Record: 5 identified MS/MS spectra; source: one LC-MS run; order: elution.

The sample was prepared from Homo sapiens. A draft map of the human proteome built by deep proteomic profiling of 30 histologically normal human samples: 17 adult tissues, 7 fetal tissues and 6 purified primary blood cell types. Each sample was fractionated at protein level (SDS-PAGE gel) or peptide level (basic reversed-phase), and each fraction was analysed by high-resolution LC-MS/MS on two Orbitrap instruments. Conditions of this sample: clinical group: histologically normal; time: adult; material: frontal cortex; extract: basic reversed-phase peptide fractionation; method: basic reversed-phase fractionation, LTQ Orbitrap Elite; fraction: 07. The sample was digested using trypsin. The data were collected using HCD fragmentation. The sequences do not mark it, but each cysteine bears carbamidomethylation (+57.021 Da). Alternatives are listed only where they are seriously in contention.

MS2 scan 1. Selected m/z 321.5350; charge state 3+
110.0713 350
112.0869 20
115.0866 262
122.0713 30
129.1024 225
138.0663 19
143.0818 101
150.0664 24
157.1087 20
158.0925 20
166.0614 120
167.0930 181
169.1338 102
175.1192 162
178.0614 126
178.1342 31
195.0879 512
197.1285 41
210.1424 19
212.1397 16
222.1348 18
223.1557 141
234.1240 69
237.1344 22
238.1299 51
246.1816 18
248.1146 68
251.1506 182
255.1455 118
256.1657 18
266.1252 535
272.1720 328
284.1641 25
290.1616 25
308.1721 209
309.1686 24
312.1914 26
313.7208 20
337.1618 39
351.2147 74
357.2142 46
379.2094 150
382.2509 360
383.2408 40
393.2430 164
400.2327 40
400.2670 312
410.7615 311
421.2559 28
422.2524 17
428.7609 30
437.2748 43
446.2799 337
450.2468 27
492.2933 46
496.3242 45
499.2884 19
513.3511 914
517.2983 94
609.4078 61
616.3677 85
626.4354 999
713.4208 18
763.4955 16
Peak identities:
y5: 626.4354
y4: 513.3511
internal AGH: 266.1252
internal GH: 195.0879
y6++: 382.2509
immonium H: 110.0713
y8++: 446.2799
y2: 272.1720
y3: 400.2670
y7++: 410.7615
a2: 115.0866
internal GHL: 308.1721
internal HL: 251.1506
internal GH-CO: 167.0930
y1: 175.1192
internal AGHL: 379.2094
internal HL-CO: 223.1557
y2-NH3: 255.1455
b2: 143.0818
y5-NH3: 609.4078
y4-NH3: 496.3242
y3-NH3: 383.2408
b4: 337.1618
internal GHLL: 421.2559
b5: 450.2468
a4: 309.1686
y5++: 313.7208
immonium R-NH3: 112.0869
y1-NH3: 158.0925
y1-H2O: 157.1087
a5: 422.2524
y6: 763.4955
Potential peptides:
1. AAGHLLKPR (0.99)
Molecular formula: C43H75N15O10 | Precursor mass error: +1.1 ppm | Share of listed intensity explained: 80% | Source protein: Methyltransferase-like 26 (METTL26, Q96S19)

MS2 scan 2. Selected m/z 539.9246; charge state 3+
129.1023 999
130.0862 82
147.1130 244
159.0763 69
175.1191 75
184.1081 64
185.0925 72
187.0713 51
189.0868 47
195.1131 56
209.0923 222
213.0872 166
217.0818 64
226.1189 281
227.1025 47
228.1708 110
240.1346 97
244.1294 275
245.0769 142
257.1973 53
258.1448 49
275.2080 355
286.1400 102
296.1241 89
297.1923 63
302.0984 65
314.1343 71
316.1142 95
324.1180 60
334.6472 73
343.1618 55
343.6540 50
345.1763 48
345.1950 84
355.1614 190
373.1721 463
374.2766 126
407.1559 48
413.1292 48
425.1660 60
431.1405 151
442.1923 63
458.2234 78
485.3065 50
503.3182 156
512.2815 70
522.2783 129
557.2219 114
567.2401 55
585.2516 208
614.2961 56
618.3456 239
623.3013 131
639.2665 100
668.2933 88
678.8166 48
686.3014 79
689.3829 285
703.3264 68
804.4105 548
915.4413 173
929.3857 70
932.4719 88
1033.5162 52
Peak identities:
y1-H2O: 129.1023
y7: 804.4105
b3: 373.1721
y2: 275.2080
y6: 689.3829
b2-H2O: 226.1189
b2: 244.1294
y1: 147.1130
y5: 618.3456
b5: 585.2516
b3-H2O: 355.1614
y8-NH3: 915.4413
internal PD: 213.0872
y4: 503.3182
internal DADE: 431.1405
internal DE: 245.0769
y11++: 623.3013
y3: 374.2766
internal PDTQD: 557.2219
internal VK: 228.1708
internal KE-H2O: 240.1346
internal ADE: 316.1142
internal PDT-H2O: 296.1241
b6-H2O: 668.2933
y8: 932.4719
y6++: 345.1950
y1-NH3: 130.0862
b6: 686.3014
y8-NH3++: 458.2234
b6-H2O++: 334.6472
internal PD-CO: 185.0925
internal PDT: 314.1343
b8: 929.3857
internal DA-CO: 159.0763
internal DAD: 302.0984
internal DT: 217.0818
internal PDTQ: 442.1923
y11-H2O++: 614.2961
b5-H2O: 567.2401
y2-H2O: 257.1973
y9: 1033.5162
internal DA: 187.0713
b6++: 343.6540
y4-H2O: 485.3065
internal KE: 258.1448
y12-H2O++: 678.8166
a3: 345.1763
internal DT-CO: 189.0868
b2-NH3: 227.1025
Potential peptides:
1. DKEPDTQDADEVKK (0.99)
Molecular formula: C66H108N18O29 | Precursor mass error: -0.6 ppm | Share of listed intensity explained: 86% | Source protein: Kinesin heavy chain isoform 5A (KIF5A, Q12840)

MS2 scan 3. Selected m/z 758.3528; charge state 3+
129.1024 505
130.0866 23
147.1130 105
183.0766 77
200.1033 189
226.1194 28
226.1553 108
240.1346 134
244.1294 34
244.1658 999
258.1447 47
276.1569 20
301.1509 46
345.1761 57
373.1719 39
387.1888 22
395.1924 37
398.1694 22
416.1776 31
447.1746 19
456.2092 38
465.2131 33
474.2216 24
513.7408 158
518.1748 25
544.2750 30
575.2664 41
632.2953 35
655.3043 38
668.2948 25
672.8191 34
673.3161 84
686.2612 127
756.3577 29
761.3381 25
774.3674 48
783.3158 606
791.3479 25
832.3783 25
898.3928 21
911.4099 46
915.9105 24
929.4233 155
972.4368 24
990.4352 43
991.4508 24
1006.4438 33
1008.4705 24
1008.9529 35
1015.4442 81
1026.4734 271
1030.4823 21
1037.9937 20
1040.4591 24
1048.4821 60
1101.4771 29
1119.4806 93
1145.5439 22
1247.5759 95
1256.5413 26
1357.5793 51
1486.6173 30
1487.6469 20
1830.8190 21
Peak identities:
y2: 244.1658
y1-H2O: 129.1024
y10: 1026.4734
b2: 200.1033
y10++: 513.7408
y9: 929.4233
internal KE-H2O: 240.1346
y2-H2O: 226.1553
y1: 147.1130
b11: 1247.5759
b10: 1119.4806
b6: 673.3161
b19++: 1015.4442
b2-NH3: 183.0766
internal TDK: 345.1761
b7: 774.3674
internal KE: 258.1447
y9-H2O: 911.4099
b3: 301.1509
b9: 990.4352
y5: 575.2664
internal DKE: 373.1719
y9-H2O++: 456.2092
b6-H2O: 655.3043
internal PPAE: 395.1924
y6: 632.2953
b12++: 672.8191
internal DK: 244.1294
b19-H2O++: 1006.4438
y9++: 465.2131
b4: 416.1776
b5: 544.2750
b10-H2O: 1101.4771
b7-H2O: 756.3577
y7: 761.3381
internal TDKE: 474.2216
y10-H2O: 1008.4705
b9-H2O: 972.4368
y1-NH3: 130.0866
b4-H2O: 398.1694
internal EEK: 387.1888
internal ETSE: 447.1746
Potential peptides:
1. AQTDKETSEEKPPAEGSEDPK (0.99)
Molecular formula: C93H149N25O41 | Precursor mass error: +1.0 ppm | Share of listed intensity explained: 76% | Source protein: Testis-expressed protein 2 (TEX2, Q8IWB9)

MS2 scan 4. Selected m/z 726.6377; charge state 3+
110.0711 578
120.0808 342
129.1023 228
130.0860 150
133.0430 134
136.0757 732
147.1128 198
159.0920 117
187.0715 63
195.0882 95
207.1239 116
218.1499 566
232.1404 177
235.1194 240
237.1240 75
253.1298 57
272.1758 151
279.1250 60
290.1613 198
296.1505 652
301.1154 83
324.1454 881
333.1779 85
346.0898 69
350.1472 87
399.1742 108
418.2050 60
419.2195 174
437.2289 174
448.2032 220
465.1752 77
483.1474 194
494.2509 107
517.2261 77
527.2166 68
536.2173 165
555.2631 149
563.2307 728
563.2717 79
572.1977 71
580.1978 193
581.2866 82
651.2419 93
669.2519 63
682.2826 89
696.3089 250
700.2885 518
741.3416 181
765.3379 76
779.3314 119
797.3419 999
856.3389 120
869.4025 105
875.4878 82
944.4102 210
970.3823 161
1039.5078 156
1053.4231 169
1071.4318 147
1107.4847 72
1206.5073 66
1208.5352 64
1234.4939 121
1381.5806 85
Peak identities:
y7: 797.3419
b2: 324.1454
immonium Y: 136.0757
y5: 563.2307
a2: 296.1505
immonium H: 110.0711
y2: 218.1499
y6: 700.2885
immonium F: 120.0808
b6: 696.3089
internal PH: 235.1194
y1-H2O: 129.1023
y4: 448.2032
y8: 944.4102
y1: 147.1128
internal HN[Deamidated]DD: 483.1474
internal PHN[Deamidated]DD: 580.1978
b3-H2O: 419.2195
b3: 437.2289
b9-H2O: 1053.4231
b9++: 536.2173
b8: 970.3823
y1-NH3: 130.0860
b9: 1071.4318
immonium C(cam): 133.0430
b10: 1234.4939
b7: 856.3389
y7-H2O: 779.3314
immonium W: 159.0920
internal PH-CO: 207.1239
y7++: 399.1742
b4: 494.2509
y6-H2O: 682.2826
internal PHN[Deamidated]: 350.1472
y3: 333.1779
b5: 581.2866
b5-H2O: 563.2717
internal PHN[Deamidated]D: 465.1752
internal N[Deamidated]DD: 346.0898
b9-H2O++: 527.2166
a10: 1206.5073
internal DA: 187.0715
Potential peptides:
1. HWIGSDCNTYFPHN[Deamidated]DDAK (0.99)
Molecular formula: C95H128N26O32S | Precursor mass error: +0.2 ppm | Share of listed intensity explained: 83% | Source protein: Disintegrin and metalloproteinase domain-containing protein 22 (ADAM22, Q9P0K1)

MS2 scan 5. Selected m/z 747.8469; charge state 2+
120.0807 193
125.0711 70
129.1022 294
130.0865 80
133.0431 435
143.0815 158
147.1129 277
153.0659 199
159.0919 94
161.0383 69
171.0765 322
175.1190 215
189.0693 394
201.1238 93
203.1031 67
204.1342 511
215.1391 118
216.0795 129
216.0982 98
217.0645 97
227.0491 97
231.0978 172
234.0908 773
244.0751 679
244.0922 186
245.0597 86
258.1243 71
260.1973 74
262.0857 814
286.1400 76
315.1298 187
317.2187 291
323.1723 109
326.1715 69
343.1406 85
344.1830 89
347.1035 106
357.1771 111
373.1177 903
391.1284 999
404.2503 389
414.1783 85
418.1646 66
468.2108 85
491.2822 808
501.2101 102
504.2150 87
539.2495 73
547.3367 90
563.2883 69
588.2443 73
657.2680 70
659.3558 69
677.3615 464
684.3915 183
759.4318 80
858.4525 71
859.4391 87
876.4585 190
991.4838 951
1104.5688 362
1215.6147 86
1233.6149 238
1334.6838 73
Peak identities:
b3: 391.1284
y9: 991.4838
b3-H2O: 373.1177
b2: 262.0857
y5: 491.2822
a2: 234.0908
b2-H2O: 244.0751
y2: 204.1342
y6: 677.3615
a1: 133.0431
y4: 404.2503
y10: 1104.5688
y1-H2O: 129.1022
y3: 317.2187
y1: 147.1129
y11: 1233.6149
y8: 876.4585
internal N[Deamidated]QA: 315.1298
internal N[Deamidated]Q: 244.0922
internal TE: 231.0978
internal LN[Deamidated]Q: 357.1771
internal N[Deamidated]QAW: 501.2101
internal N[Deamidated]Q-CO: 216.0982
immonium W: 159.0919
internal SL: 201.1238
internal TEL: 344.1830
b4: 504.2150
y8-NH3: 859.4391
y1-NH3: 130.0865
y8-H2O: 858.4525
internal AW: 258.1243
y6-H2O: 659.3558
internal TEL-H2O: 326.1715
internal TE-CO: 203.1031
Potential peptides:
1. CTELN[Deamidated]QAWSSLGK (0.99)
Molecular formula: C63H99N17O23S | Precursor mass error: -1.9 ppm | Share of listed intensity explained: 75% | Source protein: Spectrin alpha chain, non-erythrocytic 1 (SPTAN1, Q13813)